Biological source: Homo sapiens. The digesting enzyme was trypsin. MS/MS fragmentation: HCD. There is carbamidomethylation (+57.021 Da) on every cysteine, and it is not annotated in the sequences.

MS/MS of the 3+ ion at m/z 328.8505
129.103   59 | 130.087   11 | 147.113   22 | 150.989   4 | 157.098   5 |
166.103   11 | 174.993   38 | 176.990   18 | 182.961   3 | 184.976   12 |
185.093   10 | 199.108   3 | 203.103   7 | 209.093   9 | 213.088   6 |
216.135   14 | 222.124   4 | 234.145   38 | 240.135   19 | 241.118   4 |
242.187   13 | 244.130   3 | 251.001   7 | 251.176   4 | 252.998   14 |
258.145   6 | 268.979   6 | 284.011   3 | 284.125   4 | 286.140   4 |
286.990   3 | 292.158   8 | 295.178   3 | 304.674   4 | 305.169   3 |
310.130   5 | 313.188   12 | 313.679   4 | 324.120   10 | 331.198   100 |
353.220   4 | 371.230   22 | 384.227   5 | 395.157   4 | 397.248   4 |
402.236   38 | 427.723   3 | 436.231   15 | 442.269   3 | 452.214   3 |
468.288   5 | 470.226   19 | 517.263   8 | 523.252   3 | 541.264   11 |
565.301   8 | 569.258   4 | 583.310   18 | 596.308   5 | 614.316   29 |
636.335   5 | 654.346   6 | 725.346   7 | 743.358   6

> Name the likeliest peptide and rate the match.
LKEPDAPSK (99%)

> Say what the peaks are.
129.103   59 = y1-H2O | 130.087   11 = y1-NH3 | 147.113   22 = y1 | 150.989   4 = unknown | 157.098   5 = y3-H2O^2 |
166.103   11 = y3^2 | 174.993   38 = unknown | 176.990   18 = unknown | 182.961   3 = unknown | 184.976   12 = unknown |
185.093   10 = internal-PS | 199.108   3 = unknown | 203.103   7 = unknown | 209.093   9 = unknown | 213.088   6 = internal-PD |
216.135   14 = y2-H2O | 222.124   4 = unknown | 234.145   38 = y2 | 240.135   19 = internal-KE-H2O | 241.118   4 = unknown |
242.187   13 = b2 | 244.130   3 = unknown | 251.001   7 = unknown | 251.176   4 = unknown | 252.998   14 = unknown |
258.145   6 = internal-KE | 268.979   6 = unknown | 284.011   3 = unknown | 284.125   4 = internal-PDA | 286.140   4 = unknown |
286.990   3 = unknown | 292.158   8 = b5^2 | 295.178   3 = unknown | 304.674   4 = unknown | 305.169   3 = unknown |
310.130   5 = unknown | 313.188   12 = y3-H2O | 313.679   4 = unknown | 324.120   10 = unknown | 331.198   100 = y3 |
353.220   4 = b3-H2O | 371.230   22 = b3 | 384.227   5 = y4-H2O | 395.157   4 = unknown | 397.248   4 = unknown |
402.236   38 = y4 | 427.723   3 = unknown | 436.231   15 = y8^2 | 442.269   3 = unknown | 452.214   3 = unknown |
468.288   5 = unknown | 470.226   19 = internal-KEPD | 517.263   8 = y5 | 523.252   3 = unknown | 541.264   11 = unknown |
565.301   8 = b5-H2O | 569.258   4 = unknown | 583.310   18 = b5 | 596.308   5 = y6-H2O | 614.316   29 = y6 |
636.335   5 = b6-H2O | 654.346   6 = b6 | 725.346   7 = y7-H2O | 743.358   6 = y7

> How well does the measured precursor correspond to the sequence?
Compared with the calculated m/z (328.8502), the error amounts to +0.9 ppm.

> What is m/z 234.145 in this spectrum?
For m/z 234.145, the assignment is y2: the last 2 residues (SK), charge 1+.